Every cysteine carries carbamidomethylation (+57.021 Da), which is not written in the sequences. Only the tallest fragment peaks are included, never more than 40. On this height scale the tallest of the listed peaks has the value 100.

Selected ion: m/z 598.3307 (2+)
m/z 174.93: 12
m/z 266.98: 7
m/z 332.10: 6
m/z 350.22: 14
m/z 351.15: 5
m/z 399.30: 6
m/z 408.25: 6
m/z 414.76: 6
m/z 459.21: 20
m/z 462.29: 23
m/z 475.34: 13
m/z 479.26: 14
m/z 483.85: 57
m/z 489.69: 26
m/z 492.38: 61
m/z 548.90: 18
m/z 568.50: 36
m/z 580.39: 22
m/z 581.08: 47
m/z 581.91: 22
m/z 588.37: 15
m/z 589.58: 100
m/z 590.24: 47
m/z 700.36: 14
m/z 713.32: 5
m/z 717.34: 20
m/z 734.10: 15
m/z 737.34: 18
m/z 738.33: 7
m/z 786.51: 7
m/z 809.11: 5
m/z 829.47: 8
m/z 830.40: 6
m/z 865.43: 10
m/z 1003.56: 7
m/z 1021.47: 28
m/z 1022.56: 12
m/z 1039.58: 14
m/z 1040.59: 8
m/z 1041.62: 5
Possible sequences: {"VLHEEEKRR": "firm"}
Modifications: none
Chemical formula: C50H86N18O16
Calculated monoisotopic mass: 1194.6469 Da
Error: -0.1 ppm
Matched intensity: 50%
Taxon: Homo sapiens
Measured neutral mass: 1194.647 Da
Identified fragments:
* 459.21 = y3
* 588.37 = y4
* 717.34 = y5
* 492.38 = y7++
* 548.90 = y8++
* 350.22 = b3
* 479.26 = b4
* 737.34 = b6
* 865.43 = b7
* 1021.47 = b8
* 700.36 = y5-NH3
* 829.47 = y6-NH3
* 414.76 = y6-H2O++
* 332.10 = b3-H2O
* 1003.56 = b8-H2O
* 589.58 = parent-H2O++
* 351.15 = b3 iso1
* 738.33 = b6 iso1
* 1022.56 = b8 iso1

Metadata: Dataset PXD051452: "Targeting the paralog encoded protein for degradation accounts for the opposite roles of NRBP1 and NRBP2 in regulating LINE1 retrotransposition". Species: Homo sapiens. Conditions of this sample: strain: MCF-7; material: cells; extract: immunoprecipitate, in-gel trypsin digest. Protease: trypsin. Fragment tolerance: 0.5 m/z.